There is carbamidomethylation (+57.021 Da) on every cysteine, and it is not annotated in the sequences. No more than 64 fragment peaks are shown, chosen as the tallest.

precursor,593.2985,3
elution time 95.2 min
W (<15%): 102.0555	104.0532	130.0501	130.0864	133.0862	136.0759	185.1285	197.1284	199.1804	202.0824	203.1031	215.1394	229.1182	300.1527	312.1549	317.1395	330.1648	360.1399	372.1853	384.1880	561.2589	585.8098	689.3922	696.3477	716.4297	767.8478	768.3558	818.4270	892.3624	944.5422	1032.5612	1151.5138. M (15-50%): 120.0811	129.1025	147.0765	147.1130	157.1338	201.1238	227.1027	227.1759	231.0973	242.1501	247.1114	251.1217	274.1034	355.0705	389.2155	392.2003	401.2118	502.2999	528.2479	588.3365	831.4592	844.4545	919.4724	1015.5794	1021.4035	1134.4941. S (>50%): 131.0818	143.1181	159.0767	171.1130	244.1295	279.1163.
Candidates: {"SADLTEELTETPKSEK": 0.90}
Modified residues: none; Calculated monoisotopic mass: 1776.8629 Da; Precursor error: +6.0 ppm; Explained intensity: 26%; Bond coverage: 8 of 15; Measured neutral mass: 1776.874 Da; Residues whose order the peaks leave open: S1-A2, T5-E7, E10-T11, P12-E15
Ions assigned:
131.0818: a2
159.0767: b2
129.1025: y1-18
274.1034: b3
147.1130: y1
919.4724: y8
588.3365: y5
360.1399: internal TEE
102.0555: Imm-E
696.3477: y12^2
130.0864: y1-17
1032.5612: y9
818.4270: y7
312.1549: internal DLT-18
330.1648: internal DLT

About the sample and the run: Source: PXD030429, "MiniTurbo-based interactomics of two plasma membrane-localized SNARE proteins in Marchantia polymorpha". The sample analysed here came from Marchantia polymorpha. The proteins had been digested by trypsin. Fragmentation: HCD; instrument: Q Exactive.